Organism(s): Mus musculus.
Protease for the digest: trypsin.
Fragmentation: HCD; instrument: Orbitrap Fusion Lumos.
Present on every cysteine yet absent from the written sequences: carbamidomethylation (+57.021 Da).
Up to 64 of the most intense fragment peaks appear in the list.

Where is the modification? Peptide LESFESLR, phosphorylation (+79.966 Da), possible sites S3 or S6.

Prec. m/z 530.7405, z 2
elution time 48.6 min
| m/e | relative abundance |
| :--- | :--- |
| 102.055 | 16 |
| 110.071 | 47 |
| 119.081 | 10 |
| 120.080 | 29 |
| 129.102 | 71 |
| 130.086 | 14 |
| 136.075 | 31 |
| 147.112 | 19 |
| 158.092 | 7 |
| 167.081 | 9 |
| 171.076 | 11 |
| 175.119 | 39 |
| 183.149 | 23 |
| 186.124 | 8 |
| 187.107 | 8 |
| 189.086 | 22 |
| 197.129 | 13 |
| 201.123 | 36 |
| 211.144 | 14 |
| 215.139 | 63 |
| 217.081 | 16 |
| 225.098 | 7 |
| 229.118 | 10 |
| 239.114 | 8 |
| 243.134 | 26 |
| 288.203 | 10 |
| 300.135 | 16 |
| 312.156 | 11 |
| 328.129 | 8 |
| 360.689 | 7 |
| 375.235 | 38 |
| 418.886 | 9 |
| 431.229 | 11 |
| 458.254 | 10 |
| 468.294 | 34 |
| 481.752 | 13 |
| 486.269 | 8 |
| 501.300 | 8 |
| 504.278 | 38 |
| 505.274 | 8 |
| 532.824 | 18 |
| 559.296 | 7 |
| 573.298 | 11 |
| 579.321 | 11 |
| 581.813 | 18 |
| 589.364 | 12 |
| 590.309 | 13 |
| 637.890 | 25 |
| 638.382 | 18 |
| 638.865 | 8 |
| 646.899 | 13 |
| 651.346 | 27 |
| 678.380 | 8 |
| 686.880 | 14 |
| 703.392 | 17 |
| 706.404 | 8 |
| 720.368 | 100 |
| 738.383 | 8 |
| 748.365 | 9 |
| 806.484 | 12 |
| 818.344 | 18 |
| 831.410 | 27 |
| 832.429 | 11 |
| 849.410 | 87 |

y3 at 375.235, y4 at 504.278 and y5 at 651.346: consistent with S3, not with S6. S3 is the modified position, so the peptide reads LES[Phospho]FESLR.

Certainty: 0.99
Marked peaks:
175.119 → y1 +R
288.203 → y2 +L
375.235 → y3 +S
504.278 → y4 +E
651.346 → y5 +F
818.344 → y6 +S[Phospho]
243.134 → b2 +LE
158.092 → y1-NH3
486.269 → y4-H2O
720.368 → y6-H3PO4
360.689 → y6-H3PO4 2+
849.410 → y7-H3PO4
312.156 → b3-H3PO4
215.139 → a2
481.752 → precursor-H3PO4 2+
189.086 → int(ES-CO)
201.123 → int(SL)
217.081 → int(ES)
102.055 → imm. E
120.080 → imm. F